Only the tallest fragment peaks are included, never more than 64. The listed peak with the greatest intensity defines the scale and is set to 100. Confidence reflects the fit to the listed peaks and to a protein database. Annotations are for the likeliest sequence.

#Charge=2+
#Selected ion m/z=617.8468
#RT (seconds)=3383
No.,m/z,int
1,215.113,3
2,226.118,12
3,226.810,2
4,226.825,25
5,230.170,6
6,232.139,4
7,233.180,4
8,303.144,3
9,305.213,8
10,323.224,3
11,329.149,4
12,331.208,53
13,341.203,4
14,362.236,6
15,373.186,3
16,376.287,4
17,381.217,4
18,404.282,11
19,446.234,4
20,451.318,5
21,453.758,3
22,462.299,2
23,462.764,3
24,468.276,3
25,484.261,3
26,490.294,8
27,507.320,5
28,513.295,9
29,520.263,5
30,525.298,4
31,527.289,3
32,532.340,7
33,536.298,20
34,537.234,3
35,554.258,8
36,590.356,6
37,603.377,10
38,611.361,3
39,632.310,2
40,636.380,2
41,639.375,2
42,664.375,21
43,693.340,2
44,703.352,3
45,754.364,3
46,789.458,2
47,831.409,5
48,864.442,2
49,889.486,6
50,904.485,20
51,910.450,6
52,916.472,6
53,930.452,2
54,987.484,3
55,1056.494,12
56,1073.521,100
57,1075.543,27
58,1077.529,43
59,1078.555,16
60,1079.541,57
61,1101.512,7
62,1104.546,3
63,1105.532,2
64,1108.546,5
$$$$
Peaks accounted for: 215.113 = y2-NH3 | 232.139 = y2 | 305.213 = cleaved tag | 331.208 = y3 | 376.287 = a1 | 404.282 = b1 | 446.234 = y4 | 532.340 = b2 | 603.377 = b3 | 632.310 = y5 | 703.352 = y6 | 789.458 = b4 | 831.409 = y7 | 904.485 = b5
Possible sequences:
#1 [TMTpro]-VQAWDVGR [99%]
Elemental formula: C49[13C]7H88N14[15N]2O15
Calculated mass: 1233.6791 Da
Precursor mass error: -0.0 ppm
Share of listed intensity explained: 21%
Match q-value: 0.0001
Taxon: Bdellovibrio bacteriovorus
Measured neutral mass: 1233.679 Da
Stretches of unproven order: G7-R8

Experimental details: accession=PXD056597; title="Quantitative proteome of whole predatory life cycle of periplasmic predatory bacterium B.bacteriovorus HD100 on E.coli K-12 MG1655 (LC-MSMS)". The sample derives from Bdellovibrio bacteriovorus HD100. The sample: strain: HD100 and K-12 MG1655; material: cell pellet; genotype: wild type; medium: Ca/HEPES buffer. The digesting enzyme was trypsin. Data were collected on Orbitrap Fusion Lumos.